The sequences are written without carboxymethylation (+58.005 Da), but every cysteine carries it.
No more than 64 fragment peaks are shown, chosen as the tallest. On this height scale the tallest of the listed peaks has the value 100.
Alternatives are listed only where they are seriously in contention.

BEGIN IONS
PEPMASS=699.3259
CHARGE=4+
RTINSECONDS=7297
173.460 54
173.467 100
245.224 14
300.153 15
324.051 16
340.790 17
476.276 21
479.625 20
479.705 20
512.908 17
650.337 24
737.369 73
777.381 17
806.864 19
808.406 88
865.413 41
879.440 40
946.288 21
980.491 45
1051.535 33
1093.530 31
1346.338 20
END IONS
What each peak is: y4 (476.276), y6 +SS (650.337), y7 +S (737.369), y8 +A (808.406), y9 +A (879.440), y10 +T (980.491), y11 +A (1051.535), b7 (865.413), b9 +LD (1093.530), b13++ (806.864)
Proposed peptides:
* EKLCYVALDFENEMATAASSSSLEK	90%
Modifications: only the fixed ones | Formula: C119H188N28O45S2 | Monoisotopic mass: 2793.2725 Da | Precursor mass error: +0.7 ppm | Share of listed intensity explained: 56%

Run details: The sample was taken from Sus scrofa. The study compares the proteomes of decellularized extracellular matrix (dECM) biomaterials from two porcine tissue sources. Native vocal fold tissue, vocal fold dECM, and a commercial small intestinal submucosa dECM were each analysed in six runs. Sample conditions: material: vocal fold; treatment: native (not decellularized). Cleaved with trypsin. Tandem mass spectra were obtained on Orbitrap Fusion.